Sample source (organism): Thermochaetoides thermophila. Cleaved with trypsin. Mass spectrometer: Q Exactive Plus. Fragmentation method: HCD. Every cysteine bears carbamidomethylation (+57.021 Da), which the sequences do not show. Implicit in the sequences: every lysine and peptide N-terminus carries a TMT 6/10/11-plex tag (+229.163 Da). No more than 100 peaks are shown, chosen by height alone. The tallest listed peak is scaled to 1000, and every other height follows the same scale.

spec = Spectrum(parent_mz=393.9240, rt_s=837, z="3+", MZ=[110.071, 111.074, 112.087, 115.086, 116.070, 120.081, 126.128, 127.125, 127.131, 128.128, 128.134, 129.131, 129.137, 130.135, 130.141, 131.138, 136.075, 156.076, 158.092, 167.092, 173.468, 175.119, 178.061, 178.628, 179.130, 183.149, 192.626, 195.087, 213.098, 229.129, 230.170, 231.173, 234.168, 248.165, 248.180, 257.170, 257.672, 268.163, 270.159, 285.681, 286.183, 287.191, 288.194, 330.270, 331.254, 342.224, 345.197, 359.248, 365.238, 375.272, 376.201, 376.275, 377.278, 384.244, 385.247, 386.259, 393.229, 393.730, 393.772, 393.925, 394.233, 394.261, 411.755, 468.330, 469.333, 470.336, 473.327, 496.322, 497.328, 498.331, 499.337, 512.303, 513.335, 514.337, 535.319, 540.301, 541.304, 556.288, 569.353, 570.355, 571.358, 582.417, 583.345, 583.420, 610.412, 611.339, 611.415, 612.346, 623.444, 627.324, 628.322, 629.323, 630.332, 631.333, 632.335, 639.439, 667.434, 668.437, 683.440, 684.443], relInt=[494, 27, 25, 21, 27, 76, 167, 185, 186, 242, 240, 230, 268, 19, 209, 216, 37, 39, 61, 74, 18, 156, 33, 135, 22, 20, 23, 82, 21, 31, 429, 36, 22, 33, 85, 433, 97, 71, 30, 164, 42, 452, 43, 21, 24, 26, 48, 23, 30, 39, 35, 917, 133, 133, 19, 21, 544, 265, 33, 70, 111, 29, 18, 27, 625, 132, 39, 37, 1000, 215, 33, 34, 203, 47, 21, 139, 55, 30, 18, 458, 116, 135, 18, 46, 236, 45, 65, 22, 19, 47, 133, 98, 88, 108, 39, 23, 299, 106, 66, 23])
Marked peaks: 376.275 y1, 513.335 y2, 257.170 y2++, 570.355 y3, 285.681 y3++, 683.440 y4, 342.224 y4++, 287.191 b1, 384.244 b2, 497.328 b3, 610.412 b4, 667.434 b5, 359.248 y1-NH3, 469.333 a3, 582.417 a4, 639.439 a5, 393.925 precursor+++, 167.092 int(GH-CO), 195.087 int(GH), 110.071 imm(H), 230.170 tag ion, 126.128 tag reporter, 127.125 tag reporter, 127.131 tag reporter, 128.128 tag reporter, 128.134 tag reporter, 129.131 tag reporter, 129.137 tag reporter, 130.135 tag reporter, 130.141 tag reporter, 131.138 tag reporter, 111.074 imm(H) M+1, 231.173 tag ion M+1, 257.672 y2++ M+1, 286.183 y3++ M+1, 288.194 b1 M+1, 377.278 y1 M+1, 385.247 b2 M+1, 394.261 precursor+++ M+1, 470.336 a3 M+1, 498.331 b3 M+1, 499.337 b3 M+2, 514.337 y2 M+1, 571.358 y3 M+1, 583.420 a4 M+1, 611.415 b4 M+1, 668.437 b5 M+1, 684.443 y4 M+1
Sequences that fit:
1. GPLLGHK | 0.99
Formula: C49[13C]8H96N12[15N]2O12 | Monoisotopic mass: 1178.7541 Da | Precursor mass error: -3.3 ppm | Intensity explained: 75% | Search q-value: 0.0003 | Protein's organism: Chaetomium thermophilum